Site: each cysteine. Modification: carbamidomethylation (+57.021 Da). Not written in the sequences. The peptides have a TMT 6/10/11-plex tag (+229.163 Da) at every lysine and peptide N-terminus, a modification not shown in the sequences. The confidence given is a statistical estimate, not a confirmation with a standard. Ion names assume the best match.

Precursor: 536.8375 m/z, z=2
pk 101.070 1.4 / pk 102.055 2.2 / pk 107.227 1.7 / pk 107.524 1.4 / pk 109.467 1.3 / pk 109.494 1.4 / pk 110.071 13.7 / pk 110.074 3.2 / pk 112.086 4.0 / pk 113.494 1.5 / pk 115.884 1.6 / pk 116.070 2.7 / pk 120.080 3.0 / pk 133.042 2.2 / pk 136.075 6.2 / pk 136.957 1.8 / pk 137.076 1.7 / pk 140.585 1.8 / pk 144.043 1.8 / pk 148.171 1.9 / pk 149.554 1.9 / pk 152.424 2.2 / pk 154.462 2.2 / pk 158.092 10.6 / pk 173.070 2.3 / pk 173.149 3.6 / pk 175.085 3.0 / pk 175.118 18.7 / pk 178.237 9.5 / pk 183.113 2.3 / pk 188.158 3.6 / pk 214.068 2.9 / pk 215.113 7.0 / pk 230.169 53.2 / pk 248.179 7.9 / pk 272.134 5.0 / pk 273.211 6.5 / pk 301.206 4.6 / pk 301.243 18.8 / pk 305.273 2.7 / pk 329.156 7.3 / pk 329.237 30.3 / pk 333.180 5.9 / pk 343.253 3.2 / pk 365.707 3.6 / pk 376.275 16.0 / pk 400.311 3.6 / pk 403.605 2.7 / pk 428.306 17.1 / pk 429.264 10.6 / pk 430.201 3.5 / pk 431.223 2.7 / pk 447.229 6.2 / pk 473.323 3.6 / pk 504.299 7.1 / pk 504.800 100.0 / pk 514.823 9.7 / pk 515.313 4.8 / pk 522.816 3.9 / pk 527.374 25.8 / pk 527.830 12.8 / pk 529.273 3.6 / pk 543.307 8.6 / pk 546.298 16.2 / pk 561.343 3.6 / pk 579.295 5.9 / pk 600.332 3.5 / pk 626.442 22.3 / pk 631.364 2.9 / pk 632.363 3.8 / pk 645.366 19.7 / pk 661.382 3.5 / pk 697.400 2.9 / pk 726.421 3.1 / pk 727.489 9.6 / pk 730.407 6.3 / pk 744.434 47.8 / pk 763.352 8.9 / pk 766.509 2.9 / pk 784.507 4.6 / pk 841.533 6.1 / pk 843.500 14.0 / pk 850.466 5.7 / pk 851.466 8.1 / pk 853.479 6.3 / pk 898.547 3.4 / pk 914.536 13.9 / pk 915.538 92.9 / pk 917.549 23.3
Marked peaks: 230.169 whole tag; 744.434 y8; 329.237 b1; 527.374 b3; 626.442 b4; 645.366 y7; 301.243 a1; 175.118 y1; 428.306 b2; 546.298 y6; 527.830 precursor-H2O^2; 158.092 y1-NH3; 727.489 b5; 329.156 y4-NH3; 215.113 y2-NH3; 447.229 y5; 841.533 b7; 272.134 y3-NH3; 784.507 b6; 112.086 imm R-NH3; 529.273 y6-NH3; 400.311 a2; 430.201 y5-NH3; 898.547 b8; 726.421 y8-H2O
Peptide candidates:
1. VVVVTGGGR	99%
PTMs: only the fixed ones | Formula: C44[13C]4H86N13[15N]O13 | Mass error: +0.1 ppm | Cleavages seen: 8 of 8 | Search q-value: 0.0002 | Protein: Hydroxysteroid 17-beta dehydrogenase 14 (HSD17B14, A0ABI8AA75) | Position in protein: 11-19 | Order not shown by the fragments: none

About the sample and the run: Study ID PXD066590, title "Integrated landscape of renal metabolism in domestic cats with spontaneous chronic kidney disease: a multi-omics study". The sample was taken from Felis catus. Experimental condition: material: kidney cortex. enzyme=trypsin. Recorded on Orbitrap Fusion Lumos.